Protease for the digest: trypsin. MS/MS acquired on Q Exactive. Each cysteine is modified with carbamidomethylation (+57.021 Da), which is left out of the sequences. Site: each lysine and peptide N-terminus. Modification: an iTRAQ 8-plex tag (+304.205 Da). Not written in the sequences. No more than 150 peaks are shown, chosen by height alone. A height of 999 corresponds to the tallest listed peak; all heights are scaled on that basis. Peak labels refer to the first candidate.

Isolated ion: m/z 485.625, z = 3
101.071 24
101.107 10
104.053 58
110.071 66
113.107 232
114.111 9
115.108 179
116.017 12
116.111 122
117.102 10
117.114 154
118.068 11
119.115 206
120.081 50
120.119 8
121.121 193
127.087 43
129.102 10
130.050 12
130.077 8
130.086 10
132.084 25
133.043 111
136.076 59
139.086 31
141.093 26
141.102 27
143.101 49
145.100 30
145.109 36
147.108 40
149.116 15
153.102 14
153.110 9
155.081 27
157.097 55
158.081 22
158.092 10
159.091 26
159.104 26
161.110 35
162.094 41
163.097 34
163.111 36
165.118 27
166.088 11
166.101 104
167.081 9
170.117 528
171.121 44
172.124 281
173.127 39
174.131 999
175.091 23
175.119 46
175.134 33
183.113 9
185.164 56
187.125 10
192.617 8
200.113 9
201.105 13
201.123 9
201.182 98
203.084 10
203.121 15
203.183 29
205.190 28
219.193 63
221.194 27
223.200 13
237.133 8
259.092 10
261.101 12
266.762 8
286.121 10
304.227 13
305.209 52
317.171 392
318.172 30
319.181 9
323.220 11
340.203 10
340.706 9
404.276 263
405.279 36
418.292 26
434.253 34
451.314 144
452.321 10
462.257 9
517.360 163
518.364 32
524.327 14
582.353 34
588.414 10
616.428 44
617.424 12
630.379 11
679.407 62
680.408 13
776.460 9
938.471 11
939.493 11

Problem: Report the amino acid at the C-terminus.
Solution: The residue is lysine (K).

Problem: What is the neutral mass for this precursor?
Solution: That works out to 1453.853 Da: (m/z − 1.00728) × 3.

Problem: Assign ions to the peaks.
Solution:
451.314 y1
582.353 y2
679.407 y3
340.203 y3²⁺
404.276 b1
517.360 b2
616.428 b3
776.460 b4
104.053 Imm-M
133.043 Imm-C(cam)
305.209 whole tag
113.107 tag reporter
114.111 tag reporter
115.108 tag reporter
116.111 tag reporter
117.102 tag reporter
117.114 tag reporter
119.115 tag reporter
120.119 tag reporter
121.121 tag reporter
405.279 b1 M+1
452.321 y1 M+1
518.364 b2 M+1
680.408 y3 M+1

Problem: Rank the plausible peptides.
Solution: VLVCPMK, 98%

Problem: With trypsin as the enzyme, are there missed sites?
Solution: Missed cleavages: none.

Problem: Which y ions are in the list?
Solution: y1, y2 and y3.

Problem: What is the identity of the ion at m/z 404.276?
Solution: The ion at m/z 404.276 is b1, corresponding to the first residue (V), charge 1+.

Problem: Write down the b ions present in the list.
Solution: b1, b2, b3 and b4.